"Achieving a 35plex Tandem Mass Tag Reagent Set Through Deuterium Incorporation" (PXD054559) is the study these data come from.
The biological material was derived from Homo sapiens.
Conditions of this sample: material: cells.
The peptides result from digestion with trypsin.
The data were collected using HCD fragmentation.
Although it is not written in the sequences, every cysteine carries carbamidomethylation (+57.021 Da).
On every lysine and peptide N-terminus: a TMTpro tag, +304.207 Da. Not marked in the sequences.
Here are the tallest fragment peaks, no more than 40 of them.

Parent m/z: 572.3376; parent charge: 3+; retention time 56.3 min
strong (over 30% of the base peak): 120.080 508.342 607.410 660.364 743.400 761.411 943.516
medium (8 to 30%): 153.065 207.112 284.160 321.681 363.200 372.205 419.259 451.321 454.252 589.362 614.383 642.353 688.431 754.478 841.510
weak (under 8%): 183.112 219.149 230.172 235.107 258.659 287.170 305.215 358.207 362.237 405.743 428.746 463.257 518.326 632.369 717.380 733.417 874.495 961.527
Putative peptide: GGPGSTLSFVGK
Probability: 0.99
Lower-ranked matches: none
PTMs: only the fixed ones
Precursor error: -0.1 ppm
Matched intensity: 75%
Organism: Homo sapiens
Precursor neutral mass: 1713.991 Da
Explained peaks:
ion	m/z
imm. F	120.080
SF-CO internal	207.112
SF internal	235.107
whole tag	305.215
b1	362.237
b2	419.259
y1	451.321
y2	508.342
y3	607.410
a5	632.369
b5-H2O	642.353
b5	660.364
a6	733.417
b6-H2O	743.400
y4	754.478
b6	761.411
y5	841.510
b7	874.495
b8-H2O	943.516
b8	961.527